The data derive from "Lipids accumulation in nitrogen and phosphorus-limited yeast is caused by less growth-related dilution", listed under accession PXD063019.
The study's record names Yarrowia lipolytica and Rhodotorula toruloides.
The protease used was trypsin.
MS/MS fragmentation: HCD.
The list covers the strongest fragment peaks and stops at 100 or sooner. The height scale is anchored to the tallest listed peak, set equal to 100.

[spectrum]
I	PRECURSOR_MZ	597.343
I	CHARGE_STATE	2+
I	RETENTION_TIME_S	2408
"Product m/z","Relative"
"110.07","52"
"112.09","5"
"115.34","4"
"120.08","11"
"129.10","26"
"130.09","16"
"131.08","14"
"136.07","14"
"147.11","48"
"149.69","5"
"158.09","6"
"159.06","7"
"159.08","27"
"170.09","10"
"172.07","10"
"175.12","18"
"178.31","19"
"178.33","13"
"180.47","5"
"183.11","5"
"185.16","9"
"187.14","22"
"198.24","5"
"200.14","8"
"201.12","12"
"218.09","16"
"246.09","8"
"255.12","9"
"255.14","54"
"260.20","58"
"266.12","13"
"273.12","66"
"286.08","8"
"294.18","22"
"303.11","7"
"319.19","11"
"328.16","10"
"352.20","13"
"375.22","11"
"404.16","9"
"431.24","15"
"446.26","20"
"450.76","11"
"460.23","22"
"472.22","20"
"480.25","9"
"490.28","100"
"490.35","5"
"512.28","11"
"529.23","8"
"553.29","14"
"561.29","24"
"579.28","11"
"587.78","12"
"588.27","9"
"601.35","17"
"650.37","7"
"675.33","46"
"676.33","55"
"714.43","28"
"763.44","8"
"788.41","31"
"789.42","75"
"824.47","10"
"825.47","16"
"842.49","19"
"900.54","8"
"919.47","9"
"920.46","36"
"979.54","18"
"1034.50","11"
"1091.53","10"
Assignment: TLHQLGIHFK (confidence 99%)
Theoretical neutral mass: 1192.6717 Da; Bond coverage: 8 of 9; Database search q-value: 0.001; Measured neutral mass: 1192.671 Da; Order not shown by the fragments: T1-L2
Explained peaks:
m/z 110.07: Imm-H
m/z 120.08: Imm-F
m/z 129.10: y1-18
m/z 130.09: y1-17
m/z 147.11: y1
m/z 187.14: a2
m/z 294.18: y2
m/z 352.20: b3
m/z 431.24: y3
m/z 450.76: b8^2
m/z 480.25: b4
m/z 490.28: y8^2
m/z 601.35: y5
m/z 650.37: b6
m/z 714.43: y6
m/z 763.44: b7
m/z 825.47: y7-17
m/z 842.49: y7
m/z 979.54: y8